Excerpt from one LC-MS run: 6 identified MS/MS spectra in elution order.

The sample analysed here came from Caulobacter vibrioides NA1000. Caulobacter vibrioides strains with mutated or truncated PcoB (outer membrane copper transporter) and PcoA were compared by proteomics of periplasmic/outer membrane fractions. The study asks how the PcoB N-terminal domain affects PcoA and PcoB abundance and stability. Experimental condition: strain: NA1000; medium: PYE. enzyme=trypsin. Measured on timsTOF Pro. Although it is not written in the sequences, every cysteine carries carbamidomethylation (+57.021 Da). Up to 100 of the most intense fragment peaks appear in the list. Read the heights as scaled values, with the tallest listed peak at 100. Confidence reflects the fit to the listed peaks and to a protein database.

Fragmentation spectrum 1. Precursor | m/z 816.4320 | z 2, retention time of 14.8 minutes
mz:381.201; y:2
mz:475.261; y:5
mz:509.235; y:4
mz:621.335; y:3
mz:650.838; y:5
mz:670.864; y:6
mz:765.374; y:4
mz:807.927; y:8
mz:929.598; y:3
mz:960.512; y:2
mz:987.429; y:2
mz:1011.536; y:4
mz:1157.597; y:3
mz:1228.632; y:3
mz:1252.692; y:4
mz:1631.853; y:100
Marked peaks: y5 (475.26), y10 (1011.54), y12 (1252.69), b5 (621.34), b10 (1157.60), b11 (1228.63), prec-NH3^2+ (807.93), prec (1631.85)
Sequence: LEHQLTHQVAAASAR (prob. 90%)
Organism: Caulobacter vibrioides
Stretches of unproven order: L1-H3, Q4-L5, T6-A10, A12-R15

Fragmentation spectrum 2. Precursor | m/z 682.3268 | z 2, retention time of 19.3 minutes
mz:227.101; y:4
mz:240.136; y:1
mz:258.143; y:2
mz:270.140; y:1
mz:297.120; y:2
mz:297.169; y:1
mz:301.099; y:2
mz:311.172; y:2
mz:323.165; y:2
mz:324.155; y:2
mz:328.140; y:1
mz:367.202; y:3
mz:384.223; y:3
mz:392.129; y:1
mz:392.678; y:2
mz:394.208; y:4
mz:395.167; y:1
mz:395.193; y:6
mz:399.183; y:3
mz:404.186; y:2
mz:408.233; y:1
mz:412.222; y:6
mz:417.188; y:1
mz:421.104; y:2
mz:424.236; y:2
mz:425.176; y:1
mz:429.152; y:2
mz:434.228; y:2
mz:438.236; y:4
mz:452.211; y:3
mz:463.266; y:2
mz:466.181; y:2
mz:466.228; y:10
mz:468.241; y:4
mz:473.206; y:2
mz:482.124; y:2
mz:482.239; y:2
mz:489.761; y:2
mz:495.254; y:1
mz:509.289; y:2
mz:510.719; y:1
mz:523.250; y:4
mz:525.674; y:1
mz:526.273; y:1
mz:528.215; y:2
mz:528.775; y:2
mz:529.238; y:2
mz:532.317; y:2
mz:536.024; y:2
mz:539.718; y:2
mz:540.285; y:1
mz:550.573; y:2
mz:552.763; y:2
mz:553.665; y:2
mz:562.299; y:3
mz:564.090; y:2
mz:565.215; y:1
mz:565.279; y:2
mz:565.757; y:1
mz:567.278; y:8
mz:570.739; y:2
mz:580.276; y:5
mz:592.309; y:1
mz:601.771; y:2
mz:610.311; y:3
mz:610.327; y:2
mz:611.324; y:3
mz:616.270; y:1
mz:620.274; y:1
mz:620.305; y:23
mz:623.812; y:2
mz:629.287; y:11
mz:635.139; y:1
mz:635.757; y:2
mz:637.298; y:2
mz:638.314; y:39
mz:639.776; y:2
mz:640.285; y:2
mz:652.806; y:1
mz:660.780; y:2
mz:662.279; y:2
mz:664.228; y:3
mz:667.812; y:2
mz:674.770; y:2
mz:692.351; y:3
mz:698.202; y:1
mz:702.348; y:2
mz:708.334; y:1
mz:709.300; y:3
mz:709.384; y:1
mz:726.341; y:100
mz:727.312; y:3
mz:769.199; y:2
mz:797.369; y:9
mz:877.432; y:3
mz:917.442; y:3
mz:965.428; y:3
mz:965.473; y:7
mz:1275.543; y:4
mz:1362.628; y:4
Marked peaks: y6 (629.29), y7 (726.34), y8 (797.37), y10 (965.47), b3 (270.14), b4 (399.18), b6 (567.28), b7 (638.31), y7-H2O (708.33), b7-H2O (620.31), int. PE (227.10), int. PAA (240.14), int. PEP (324.16), int. APPQ (394.21), int. PEPA (395.19), int. PPQE (452.21), int. PEPAA (466.23), int. PAAPPQ (562.30)
Sequence: ATPEPAAPPQEQGA (prob. 90%)
Organism: Caulobacter vibrioides
Stretches of unproven order: A1-P3, P5-A6, P9-A14

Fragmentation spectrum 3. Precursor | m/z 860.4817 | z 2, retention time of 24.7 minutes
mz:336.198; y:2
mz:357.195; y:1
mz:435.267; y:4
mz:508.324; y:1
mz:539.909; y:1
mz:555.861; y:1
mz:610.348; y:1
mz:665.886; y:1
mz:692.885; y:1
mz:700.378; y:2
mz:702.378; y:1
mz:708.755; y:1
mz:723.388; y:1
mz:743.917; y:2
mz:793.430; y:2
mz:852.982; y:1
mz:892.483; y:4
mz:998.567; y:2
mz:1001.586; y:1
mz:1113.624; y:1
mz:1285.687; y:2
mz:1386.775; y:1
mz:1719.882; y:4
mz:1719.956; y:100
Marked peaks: y6 (700.38), y9 (998.57), y10 (1113.62), y12 (1285.69), y13^2+ (692.89), b3 (336.20), b4 (435.27), b8 (793.43), b9 (892.48), prec (1719.96)
Sequence: VHVVTADAVKPMPVTR (prob. 90%)
Organism: Caulobacter vibrioides
Stretches of unproven order: V1-V3, T5-A6, P11-R16

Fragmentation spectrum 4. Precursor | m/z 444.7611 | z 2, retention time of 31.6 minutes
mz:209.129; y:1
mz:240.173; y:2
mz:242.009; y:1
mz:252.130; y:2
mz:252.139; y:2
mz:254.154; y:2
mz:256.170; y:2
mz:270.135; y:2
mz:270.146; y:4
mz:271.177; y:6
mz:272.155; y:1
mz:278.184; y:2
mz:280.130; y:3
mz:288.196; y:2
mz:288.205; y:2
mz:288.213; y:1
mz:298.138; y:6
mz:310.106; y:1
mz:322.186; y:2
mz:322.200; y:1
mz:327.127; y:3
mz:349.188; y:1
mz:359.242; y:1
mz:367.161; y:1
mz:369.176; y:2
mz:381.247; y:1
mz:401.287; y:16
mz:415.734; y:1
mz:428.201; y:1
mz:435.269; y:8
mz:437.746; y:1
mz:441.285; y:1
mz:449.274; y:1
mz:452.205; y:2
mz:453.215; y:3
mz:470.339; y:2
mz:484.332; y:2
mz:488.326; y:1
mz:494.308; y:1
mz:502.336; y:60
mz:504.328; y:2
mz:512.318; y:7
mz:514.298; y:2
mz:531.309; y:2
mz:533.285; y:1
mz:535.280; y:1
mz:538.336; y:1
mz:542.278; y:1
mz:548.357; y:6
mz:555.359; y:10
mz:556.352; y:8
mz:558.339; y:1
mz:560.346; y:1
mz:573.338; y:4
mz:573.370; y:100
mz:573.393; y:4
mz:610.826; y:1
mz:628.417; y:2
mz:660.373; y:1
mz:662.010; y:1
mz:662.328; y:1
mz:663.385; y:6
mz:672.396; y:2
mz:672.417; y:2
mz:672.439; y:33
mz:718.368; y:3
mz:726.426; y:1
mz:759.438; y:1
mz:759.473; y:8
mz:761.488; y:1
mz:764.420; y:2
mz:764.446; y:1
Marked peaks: y2 (288.21), y3 (401.29), y4 (502.34), y5 (573.37), y6 (672.44), y7 (759.47), y2-NH3 (271.18), y5-H2O (555.36), y5-NH3 (556.35), y5-H2O^2+ (278.18), b3-H2O (298.14), b4-H2O (369.18)
Sequence: ESVATLLR (prob. 99%)
Organism: Caulobacter vibrioides
Stretches of unproven order: L7-R8

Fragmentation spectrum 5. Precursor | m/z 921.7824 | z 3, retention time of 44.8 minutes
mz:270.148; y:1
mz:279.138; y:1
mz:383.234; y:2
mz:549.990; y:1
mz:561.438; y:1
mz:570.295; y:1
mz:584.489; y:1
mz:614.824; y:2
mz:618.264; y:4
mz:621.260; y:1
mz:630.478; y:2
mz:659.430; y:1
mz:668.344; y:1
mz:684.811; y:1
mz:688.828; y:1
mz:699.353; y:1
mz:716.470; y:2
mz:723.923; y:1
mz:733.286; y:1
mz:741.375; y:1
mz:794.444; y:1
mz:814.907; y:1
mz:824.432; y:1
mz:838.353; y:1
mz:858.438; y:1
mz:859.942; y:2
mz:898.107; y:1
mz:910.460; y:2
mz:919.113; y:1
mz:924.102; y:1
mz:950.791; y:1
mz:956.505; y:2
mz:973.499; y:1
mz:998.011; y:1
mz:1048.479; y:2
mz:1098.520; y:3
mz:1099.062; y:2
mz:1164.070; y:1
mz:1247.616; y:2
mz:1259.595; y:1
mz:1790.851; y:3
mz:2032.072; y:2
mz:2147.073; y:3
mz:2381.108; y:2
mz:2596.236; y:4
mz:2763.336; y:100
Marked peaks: y5 (618.26), y6 (733.29), y9 (1048.48), y16 (1790.85), y21 (2381.11), y22^2+ (1247.62), y24^3+ (898.11), b3 (270.15), b4 (383.23), b9 (973.50), b16^2+ (858.44), b23^2+ (1259.60), b18-H2O^2+ (956.51), prec (2763.34)
Sequence: APTLGETFRPPTQTFATITDPCDAR (prob. 90%)
Organism: Caulobacter vibrioides
Stretches of unproven order: P2-T3, G5-R9, P10-A16, T17-T19, P21-D23, A24-R25

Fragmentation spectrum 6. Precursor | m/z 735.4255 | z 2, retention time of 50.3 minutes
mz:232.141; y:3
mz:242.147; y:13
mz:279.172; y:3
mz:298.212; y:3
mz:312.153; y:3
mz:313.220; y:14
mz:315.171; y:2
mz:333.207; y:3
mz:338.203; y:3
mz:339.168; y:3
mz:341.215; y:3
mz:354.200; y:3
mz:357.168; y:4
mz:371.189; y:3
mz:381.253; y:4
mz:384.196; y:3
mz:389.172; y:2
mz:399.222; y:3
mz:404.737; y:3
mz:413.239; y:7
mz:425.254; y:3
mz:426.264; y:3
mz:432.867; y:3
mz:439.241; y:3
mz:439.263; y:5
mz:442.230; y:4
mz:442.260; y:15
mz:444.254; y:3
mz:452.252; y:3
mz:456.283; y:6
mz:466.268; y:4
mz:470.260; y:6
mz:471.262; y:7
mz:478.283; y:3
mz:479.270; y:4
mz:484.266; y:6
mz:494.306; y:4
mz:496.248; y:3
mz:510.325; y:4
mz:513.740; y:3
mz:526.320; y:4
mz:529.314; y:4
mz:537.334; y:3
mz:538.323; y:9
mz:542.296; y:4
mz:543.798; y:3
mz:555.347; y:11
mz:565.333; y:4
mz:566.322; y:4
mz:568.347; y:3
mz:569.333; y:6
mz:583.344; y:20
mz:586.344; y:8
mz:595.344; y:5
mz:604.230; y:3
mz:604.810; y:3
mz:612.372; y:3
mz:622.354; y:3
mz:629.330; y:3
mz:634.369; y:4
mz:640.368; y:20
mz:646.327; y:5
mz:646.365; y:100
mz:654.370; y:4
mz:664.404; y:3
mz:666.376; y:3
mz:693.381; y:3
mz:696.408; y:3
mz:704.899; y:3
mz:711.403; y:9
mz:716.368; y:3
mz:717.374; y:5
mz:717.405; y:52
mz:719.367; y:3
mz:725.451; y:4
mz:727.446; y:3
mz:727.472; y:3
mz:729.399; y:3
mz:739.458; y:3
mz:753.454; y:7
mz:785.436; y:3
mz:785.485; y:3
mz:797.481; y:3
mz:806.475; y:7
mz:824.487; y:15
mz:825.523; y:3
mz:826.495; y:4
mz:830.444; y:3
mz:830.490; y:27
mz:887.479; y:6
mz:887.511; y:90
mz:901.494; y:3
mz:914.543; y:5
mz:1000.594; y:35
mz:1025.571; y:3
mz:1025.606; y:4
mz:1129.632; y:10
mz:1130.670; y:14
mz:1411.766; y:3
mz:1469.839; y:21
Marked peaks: y2 (232.14), y4 (478.28), y6 (646.37), y7 (717.41), y8 (830.49), y9 (887.51), y9^2+ (444.25), y10 (1000.59), y11 (1129.63), b3 (242.15), b4 (341.22), b5 (470.26), b6 (583.34), b7 (640.37), b8 (753.45), b9 (824.49), y6-NH3 (629.33), y13-H2O^2+ (634.37), b5-H2O (452.25), b6-H2O (565.33), b7-H2O (622.35), b9-H2O (806.48), a6 (555.35), a7 (612.37), a8 (725.45), prec (1469.84), int. LGVE (399.22), int. ELGL (413.24)
Sequence: ALGVELGLAPAFVGR (prob. 99%)
Organism: Caulobacter vibrioides
Stretches of unproven order: A1-G3, P10-A11, F12-V13, G14-R15